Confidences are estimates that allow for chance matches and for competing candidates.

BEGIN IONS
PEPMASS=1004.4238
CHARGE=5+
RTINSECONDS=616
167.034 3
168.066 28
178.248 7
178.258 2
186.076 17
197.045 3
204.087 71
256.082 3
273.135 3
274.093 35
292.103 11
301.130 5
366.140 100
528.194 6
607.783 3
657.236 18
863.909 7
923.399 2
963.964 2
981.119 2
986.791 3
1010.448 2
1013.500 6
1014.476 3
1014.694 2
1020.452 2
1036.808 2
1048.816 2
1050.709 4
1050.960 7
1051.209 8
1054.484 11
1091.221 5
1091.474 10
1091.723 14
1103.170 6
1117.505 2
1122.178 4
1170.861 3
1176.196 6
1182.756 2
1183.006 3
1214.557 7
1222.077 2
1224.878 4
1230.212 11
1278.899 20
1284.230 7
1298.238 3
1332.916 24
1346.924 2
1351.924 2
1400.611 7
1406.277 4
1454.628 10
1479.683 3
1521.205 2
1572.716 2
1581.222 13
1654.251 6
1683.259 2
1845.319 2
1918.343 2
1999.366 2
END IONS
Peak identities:
| m/z | ion |
|---|---|
| 923.399 | y7 |
| 1020.452 | y8 |
| 1117.505 | y9 |
| 1214.557 | y10 |
| 607.783 | y10++ |
| 863.909 | y14++ |
| 963.964 | y16++ |
| 1013.500 | y17++ |
| 1222.077 | y21++ |
| 301.130 | b2 |
| 273.135 | a2 |
| 168.066 | oxonium HexNAc-2H2O |
| 186.076 | oxonium HexNAc-H2O |
| 204.087 | oxonium HexNAc |
| 274.093 | oxonium NeuAc-H2O |
| 292.103 | oxonium NeuAc |
| 366.140 | oxonium HexHexNAc |
| 528.194 | oxonium Hex2HexNAc |
| 657.236 | oxonium HexHexNAcNeuAc |
| 986.791 | Y0+++ |
| 1054.484 | Y1+++ |
| 1103.170 | Y1+Fuc+++ |
| 1122.178 | Y2+++ |
| 1170.861 | Y2+Fuc+++ |
| 1176.196 | Y3+++ |
| 1230.212 | Y4+++ |
| 1284.230 | Y5+++ |
| 1479.683 | Y0++ |
| 1581.222 | Y1++ |
| 1654.251 | Y1+Fuc++ |
Suggested sequence: HYTN[Glycan:HexNAc4Hex5Fuc1NeuAc1]SSQDVTVPC[Carbamidomethyl]RVPPPPPC[Carbamidomethyl]C[Carbamidomethyl]HPR (strong, 90%)
Theoretical neutral mass: 5017.0833 Da | Error: -0.1 ppm | Cleavages seen: 9 of 24 | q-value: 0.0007 | Precursor neutral mass: 5017.083 Da | Order not fixed by the main ion series: H1-Y2, T3-N4, S5-D8, T10-V11, P12-V15, P19-R25

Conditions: The sample comes from Homo sapiens. Recorded for this sample: material: blood plasma IgG; clinical group: healthy control. The digestion used trypsin. Instrument: Orbitrap Fusion Lumos, HCD.